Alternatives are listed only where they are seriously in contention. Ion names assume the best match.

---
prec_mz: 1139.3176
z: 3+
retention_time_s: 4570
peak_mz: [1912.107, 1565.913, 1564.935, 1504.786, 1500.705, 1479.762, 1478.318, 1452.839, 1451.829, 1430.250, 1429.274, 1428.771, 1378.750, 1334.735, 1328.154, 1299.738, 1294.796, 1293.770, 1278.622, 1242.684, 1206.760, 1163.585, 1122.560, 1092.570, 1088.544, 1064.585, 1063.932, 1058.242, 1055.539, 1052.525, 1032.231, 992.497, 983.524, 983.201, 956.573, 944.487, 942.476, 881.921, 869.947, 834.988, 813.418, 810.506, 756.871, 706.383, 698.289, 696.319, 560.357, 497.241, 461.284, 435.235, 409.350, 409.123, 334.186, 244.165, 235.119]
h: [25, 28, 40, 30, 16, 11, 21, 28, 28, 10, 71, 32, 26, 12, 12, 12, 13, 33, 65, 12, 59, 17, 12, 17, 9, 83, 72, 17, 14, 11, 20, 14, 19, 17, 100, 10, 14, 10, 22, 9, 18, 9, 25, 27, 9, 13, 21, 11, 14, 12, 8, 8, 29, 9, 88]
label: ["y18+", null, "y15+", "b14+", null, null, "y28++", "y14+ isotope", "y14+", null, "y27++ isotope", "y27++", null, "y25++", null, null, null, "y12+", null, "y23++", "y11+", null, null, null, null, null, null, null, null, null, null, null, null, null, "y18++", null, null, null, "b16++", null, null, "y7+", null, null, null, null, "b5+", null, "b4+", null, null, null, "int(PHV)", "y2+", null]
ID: LIPHVTSAINTELDPHILSASPSVISRPIIPK (0.90)
PTMs: none
Error: +2.1 ppm
Explained intensity: 43%
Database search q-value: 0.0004
Taxon: Mus musculus
Measured neutral mass: 3414.931 Da
Stretches of unproven order: L1-H4, T6-S7, A8-I9, N10-D14, P15-H16, S19-A20, P22-I25, S26-I30, P31-K32

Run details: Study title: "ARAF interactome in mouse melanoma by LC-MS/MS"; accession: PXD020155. The biological material was derived from Mus musculus. Conditions of this sample: strain: NRAS-mutated mouse melanoma cells; material: cultured melanoma cells; medium: HAM F-12 with 10% fetal bovine serum; extract: anti-ARAF immunoprecipitation, on-bead tryptic digest. Cleavage enzyme: trypsin. Peptides were fragmented with HCD and the spectra were recorded on Q Exactive HF-X.